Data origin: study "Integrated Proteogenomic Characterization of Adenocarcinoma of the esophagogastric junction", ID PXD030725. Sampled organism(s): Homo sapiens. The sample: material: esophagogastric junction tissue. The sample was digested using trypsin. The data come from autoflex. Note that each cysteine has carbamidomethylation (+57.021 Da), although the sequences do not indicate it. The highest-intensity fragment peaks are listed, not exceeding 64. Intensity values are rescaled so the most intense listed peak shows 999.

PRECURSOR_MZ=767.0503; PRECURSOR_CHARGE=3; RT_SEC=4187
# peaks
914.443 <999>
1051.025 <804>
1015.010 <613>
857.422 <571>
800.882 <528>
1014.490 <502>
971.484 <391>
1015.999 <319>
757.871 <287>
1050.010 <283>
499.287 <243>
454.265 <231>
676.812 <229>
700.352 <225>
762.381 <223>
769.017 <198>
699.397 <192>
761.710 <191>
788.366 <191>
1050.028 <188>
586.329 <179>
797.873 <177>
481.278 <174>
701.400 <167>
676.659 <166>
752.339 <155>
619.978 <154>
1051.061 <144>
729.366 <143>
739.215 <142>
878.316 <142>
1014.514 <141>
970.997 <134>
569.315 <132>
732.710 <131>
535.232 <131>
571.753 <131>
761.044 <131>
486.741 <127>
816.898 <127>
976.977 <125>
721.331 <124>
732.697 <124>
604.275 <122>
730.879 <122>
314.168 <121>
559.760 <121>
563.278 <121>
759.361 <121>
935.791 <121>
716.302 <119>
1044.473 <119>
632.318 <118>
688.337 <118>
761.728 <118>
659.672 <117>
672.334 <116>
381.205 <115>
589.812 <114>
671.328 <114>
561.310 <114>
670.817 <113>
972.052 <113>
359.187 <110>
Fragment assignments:
359.187 b_4
454.265 b_5-H2O
586.329 b_6
699.397 b_7
700.352 y_19^3+
761.044 precursor-H2O^3+
800.882 y_14^2+
857.422 y_15^2+
914.443 y_16^2+
970.997 y_17^2+
1014.514 y_18^2+
1050.028 y_19^2+
First choice: SLASLNLSGCVHCLSPDSLLR [0.90]
Modified residues: only the fixed ones; Molecular formula: C96H163N29O32S2; Calculated monoisotopic mass: 2298.1460 Da; Error: -7.4 ppm; Matched intensity: 28%; Bonds covered: 6 of 20; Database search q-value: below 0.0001; Taxon: Homo sapiens; Observed mass: 2298.129 Da